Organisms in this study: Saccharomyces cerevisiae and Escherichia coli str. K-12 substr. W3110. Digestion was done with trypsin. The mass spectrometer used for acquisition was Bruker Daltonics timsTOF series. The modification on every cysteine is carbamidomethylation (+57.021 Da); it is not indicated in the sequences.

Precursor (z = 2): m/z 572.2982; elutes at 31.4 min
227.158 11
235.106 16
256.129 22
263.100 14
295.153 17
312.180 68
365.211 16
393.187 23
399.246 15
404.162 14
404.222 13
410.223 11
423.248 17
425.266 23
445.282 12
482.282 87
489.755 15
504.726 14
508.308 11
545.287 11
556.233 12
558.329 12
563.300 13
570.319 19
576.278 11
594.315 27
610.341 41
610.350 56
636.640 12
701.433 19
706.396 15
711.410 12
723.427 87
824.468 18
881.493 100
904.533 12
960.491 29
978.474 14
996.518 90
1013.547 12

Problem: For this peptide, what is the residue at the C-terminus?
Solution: Arginine, R.

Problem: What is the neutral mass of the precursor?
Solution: 1142.582 Da, where the mass equals 2 times (m/z − 1.00728).

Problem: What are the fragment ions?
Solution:
- 312.18: y2 +HR
- 425.27: y3 +I
- 482.28: y4 +G
- 610.34: y5 +Q
- 723.43: y6 +L
- 824.47: y7 +T
- 881.49: y8 +G
- 996.52: y9 +D
- 263.10: b2 +FD
- 295.15: y2-NH3
- 706.40: y6-NH3
- 404.22: y7-NH3++
- 489.76: y9-H2O++
- 235.11: a2
- 563.30: prec-H2O++

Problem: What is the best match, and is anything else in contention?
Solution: FDGTLQGIHR
Match probability: 99%
Next best: none

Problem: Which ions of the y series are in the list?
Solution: y2, y3, y4, y5, y6, y7, y8 and y9.

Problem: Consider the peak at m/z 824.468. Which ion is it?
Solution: m/z 824.468 represents y7, namely the last 7 residues (TLQGIHR), charge 1+.

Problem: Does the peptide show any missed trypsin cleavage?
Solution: No missed sites.

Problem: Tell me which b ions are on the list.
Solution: b2.